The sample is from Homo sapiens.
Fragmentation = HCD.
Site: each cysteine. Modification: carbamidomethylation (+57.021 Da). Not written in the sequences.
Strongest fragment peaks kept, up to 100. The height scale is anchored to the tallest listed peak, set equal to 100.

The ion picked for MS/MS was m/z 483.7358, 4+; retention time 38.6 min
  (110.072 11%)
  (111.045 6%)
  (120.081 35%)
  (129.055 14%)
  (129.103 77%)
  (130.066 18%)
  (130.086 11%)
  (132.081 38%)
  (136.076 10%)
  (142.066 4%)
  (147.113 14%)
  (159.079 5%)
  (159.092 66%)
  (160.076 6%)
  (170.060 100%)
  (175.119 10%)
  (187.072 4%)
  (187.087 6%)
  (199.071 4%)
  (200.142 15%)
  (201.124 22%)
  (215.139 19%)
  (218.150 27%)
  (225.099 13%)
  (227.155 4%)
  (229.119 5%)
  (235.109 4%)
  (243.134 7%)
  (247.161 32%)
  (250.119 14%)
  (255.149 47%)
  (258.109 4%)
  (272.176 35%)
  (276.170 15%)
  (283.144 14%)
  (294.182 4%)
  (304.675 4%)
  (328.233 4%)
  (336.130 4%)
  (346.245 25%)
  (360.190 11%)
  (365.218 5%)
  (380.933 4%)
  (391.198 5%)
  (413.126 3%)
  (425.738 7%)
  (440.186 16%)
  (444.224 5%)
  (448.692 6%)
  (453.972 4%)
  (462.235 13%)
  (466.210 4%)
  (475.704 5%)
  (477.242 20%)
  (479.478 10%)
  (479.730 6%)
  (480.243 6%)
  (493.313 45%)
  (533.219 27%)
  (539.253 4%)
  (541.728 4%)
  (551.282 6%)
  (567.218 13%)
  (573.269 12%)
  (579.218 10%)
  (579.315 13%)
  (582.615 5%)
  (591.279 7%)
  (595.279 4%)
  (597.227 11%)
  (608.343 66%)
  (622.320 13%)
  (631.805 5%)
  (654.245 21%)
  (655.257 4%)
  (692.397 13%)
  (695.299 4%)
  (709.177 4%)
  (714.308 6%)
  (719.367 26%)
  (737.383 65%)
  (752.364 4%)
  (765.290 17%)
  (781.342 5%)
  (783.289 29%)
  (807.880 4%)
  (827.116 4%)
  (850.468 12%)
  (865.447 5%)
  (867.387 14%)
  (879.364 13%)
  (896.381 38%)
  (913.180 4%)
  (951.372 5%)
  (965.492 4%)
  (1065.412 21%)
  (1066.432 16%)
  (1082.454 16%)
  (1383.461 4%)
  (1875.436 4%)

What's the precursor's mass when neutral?
1930.914 Da, i.e. (m/z − 1.00728) × 4.

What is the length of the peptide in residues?
It has 16 residues.

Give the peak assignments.
147.113 -> y1; 218.150 -> y2; 346.245 -> y3; 493.313 -> y4; 247.161 -> y4²⁺; 608.343 -> y5; 304.675 -> y5²⁺; 737.383 -> y6; 850.468 -> y7; 425.738 -> y7²⁺; 965.492 -> y8; 752.364 -> y13²⁺; 582.615 -> y15³⁺; 896.381 -> b7; 1082.454 -> b9; 541.728 -> b9²⁺; 129.103 -> y1-H2O; 130.086 -> y1-NH3; 201.124 -> y2-NH3; 328.233 -> y3-H2O; 719.367 -> y6-H2O; 360.190 -> y6-H2O²⁺; 631.805 -> y11-NH3²⁺; 807.880 -> y14-H2O²⁺; 879.364 -> b7-NH3; 440.186 -> b7-NH3²⁺; 475.704 -> b8-NH3²⁺; 533.219 -> b9-NH3²⁺; 272.176 -> a2; 479.478 -> precursor-NH3⁴⁺; 187.072 -> internal DA; 215.139 -> internal LE-CO; 225.099 -> internal SH; 229.119 -> internal DI; 243.134 -> internal LE; 276.170 -> internal FK; 391.198 -> internal DFK; 462.235 -> internal DFKA; 110.072 -> H immonium; 120.081 -> F immonium; 159.092 -> W immonium; 479.730 -> precursor-NH3⁴⁺ iso1

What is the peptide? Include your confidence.
WLESHQDADIEDFKAK - 99%

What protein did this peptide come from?
Endoplasmic reticulum chaperone BiP (HSPA5, P11021), residues 604 to 619.